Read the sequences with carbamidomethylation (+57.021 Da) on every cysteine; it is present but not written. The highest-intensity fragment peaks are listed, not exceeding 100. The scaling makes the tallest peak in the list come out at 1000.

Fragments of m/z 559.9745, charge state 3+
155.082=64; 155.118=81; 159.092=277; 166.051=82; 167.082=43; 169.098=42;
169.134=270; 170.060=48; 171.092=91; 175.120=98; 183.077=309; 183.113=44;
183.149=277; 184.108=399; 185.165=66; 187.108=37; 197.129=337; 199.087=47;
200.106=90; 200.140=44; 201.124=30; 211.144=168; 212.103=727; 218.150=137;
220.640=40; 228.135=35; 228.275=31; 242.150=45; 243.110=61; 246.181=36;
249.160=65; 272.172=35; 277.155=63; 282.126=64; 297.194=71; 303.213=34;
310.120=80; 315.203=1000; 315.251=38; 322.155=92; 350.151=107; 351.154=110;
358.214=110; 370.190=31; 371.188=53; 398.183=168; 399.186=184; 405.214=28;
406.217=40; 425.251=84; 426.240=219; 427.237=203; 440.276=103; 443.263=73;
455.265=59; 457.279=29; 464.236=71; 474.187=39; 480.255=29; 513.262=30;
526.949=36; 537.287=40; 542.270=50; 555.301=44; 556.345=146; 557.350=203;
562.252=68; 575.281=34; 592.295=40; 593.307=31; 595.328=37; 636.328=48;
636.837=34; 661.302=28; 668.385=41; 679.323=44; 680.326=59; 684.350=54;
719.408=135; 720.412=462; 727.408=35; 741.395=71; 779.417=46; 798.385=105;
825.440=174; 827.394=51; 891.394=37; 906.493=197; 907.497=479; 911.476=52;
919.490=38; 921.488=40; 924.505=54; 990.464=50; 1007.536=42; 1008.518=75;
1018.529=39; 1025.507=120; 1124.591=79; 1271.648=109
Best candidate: VPPIFVNLNEDHKR, 90%
PTMs: none; Calculated monoisotopic mass: 1676.8998 Da; Precursor error: +1.1 ppm; Bonds covered: 12 of 13; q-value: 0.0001; Observed mass: 1676.902 Da
Annotated peaks: [(169.134, "a2"), (175.120, "y1"), (197.129, "b2"), (220.640, "y3^2"), (303.213, "y2"), (440.276, "y3"), (513.262, "y8^2"), (526.949, "y13^3"), (537.287, "y4-H2O"), (555.301, "y4"), (636.328, "y10^2"), (684.350, "y5"), (741.395, "y12^2"), (798.385, "y6"), (911.476, "y7"), (1025.507, "y8"), (1124.591, "y9"), (1271.648, "y10")]

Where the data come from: The sample derives from Bombyx mori. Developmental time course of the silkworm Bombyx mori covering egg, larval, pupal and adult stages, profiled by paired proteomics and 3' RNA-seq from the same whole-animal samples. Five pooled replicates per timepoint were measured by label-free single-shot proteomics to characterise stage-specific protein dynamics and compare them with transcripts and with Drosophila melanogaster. Conditions of this sample: material: whole animal; time: egg, freshly laid (white); stage: egg. The digesting enzyme was trypsin. Instrument = Orbitrap Exploris 480; fragmentation = HCD.